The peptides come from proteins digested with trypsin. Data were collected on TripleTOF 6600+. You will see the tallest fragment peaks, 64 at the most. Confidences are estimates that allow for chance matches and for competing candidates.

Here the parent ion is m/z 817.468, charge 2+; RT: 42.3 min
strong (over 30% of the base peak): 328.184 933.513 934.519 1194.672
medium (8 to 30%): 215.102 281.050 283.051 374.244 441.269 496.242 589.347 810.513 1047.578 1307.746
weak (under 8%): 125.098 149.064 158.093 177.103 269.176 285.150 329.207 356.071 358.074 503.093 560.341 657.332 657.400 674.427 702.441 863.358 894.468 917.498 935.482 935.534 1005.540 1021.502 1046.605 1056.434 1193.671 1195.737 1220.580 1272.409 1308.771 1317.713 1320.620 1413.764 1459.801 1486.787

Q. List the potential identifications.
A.
#1 DVLLFIPNLIGYTR | 99%

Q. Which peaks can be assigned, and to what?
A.
y8: 933.513
b3: 328.184
b4: 441.269
b2: 215.102
y4: 496.242
LLF internal: 374.244
y9: 1046.605
y10: 1193.671
y1-NH3: 158.093
b13: 1459.801

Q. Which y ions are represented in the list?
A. y4, y8, y9 and y10.

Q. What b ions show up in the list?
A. b2, b3, b4 and b13.

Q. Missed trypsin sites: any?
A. None.